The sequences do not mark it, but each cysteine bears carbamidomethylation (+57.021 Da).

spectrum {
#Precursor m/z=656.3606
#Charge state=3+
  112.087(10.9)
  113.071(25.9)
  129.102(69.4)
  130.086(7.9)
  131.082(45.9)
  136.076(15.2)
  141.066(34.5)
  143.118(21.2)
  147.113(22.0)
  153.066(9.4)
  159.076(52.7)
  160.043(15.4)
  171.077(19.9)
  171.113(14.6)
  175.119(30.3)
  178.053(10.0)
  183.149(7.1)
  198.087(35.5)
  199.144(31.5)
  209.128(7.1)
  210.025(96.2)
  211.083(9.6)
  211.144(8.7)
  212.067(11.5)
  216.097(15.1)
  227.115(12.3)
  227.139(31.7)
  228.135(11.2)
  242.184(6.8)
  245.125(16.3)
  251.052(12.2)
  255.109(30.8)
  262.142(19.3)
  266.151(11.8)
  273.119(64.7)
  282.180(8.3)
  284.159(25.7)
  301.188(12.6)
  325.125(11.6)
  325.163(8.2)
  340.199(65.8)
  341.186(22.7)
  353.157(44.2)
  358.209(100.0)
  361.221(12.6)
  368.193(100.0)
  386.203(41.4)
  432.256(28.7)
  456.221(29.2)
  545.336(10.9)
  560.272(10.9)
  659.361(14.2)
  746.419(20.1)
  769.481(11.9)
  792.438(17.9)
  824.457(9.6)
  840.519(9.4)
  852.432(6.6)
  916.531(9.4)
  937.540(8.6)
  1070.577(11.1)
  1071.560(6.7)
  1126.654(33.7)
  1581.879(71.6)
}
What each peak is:
y1+ +R: 175.119
y3+ +VS: 361.221
y4+ +A: 432.256
y5+ +L: 545.336
y7+ +SN: 746.419
y9+ +GI: 916.531
y11+ +PI: 1126.654
y15+: 1581.879
b2+ +GT: 159.076
b3+ +G: 216.097
b4+ +G: 273.119
b5+ +L: 386.203
y2-NH3+: 245.125
b2-H2O+: 141.066
b3-H2O+: 198.087
b4-H2O+: 255.109
b5-H2O+: 368.193
a2+: 131.082
a5+: 358.209
int. GL-CO: 143.118
int. GL: 171.113
int. LP-CO: 183.149
int. LP: 211.144
int. NL: 228.135
int. PSDR: 456.221
imm(R-NH3): 112.087
Putative peptide: GTGGLPSDRPIGISNLAVSR
Confidence in the match: confident, 99%
PTMs: none; Chemical formula: C83H143N27O28; Error: +0.2 ppm; Matched intensity: 53%; Cleavages seen: 11 of 19; Protein match: Uncharacterized protein (Synpcc7942_1434, Q31NA5); Precursor neutral mass: 1966.060 Da; Order taken from the database: G1-T2, P6-R9, P10-I11, G12-I13, S14-N15, V18-S19

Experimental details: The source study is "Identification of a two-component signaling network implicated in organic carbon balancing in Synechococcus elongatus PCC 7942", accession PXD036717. Species sampled: Synechococcus elongatus PCC 7942 = FACHB-805. Conditions of this sample: strain: PCC 7942; material: cells; genotype: sucrose export strain (CscB-SPS); extract: streptavidin-enriched biotinylated proteins; comparison: RpaA-APEX2 bait versus parent strain without fusion. The digestion used trypsin. Run on Q Exactive. Multiply charged fragments may be listed at their singly charged m/z, since the data were charge-deconvoluted.